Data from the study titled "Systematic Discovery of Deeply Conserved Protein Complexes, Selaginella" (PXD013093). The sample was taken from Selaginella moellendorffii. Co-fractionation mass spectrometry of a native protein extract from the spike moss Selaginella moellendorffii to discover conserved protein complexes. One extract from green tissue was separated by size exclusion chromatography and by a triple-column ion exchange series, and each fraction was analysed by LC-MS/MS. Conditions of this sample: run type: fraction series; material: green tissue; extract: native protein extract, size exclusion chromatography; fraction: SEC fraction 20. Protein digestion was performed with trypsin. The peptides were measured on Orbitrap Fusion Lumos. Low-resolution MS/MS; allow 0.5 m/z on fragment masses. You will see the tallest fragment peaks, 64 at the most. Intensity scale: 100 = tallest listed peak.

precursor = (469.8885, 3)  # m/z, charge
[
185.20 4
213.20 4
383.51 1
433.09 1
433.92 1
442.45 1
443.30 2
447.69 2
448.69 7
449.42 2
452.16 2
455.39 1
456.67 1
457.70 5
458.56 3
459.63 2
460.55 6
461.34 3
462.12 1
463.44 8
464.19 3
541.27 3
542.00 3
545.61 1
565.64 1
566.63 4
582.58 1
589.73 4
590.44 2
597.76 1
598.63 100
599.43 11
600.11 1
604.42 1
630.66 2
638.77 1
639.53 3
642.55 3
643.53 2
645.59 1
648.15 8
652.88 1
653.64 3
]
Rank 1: LVNYNHM(ox)M(ox)PTR
ID confidence: confident, 98%
Modified residues: oxidation on M7 and oxidation on M8
Bond coverage: 2 of 10
Species: Selaginella moellendorffii
Neutral mass: 1406.644 Da
Residues whose order the peaks leave open: L1-V2, Y4-R11
Fragment matches: a2 185.20 | b2 213.20 | y8^2 541.27 | y9^2 598.63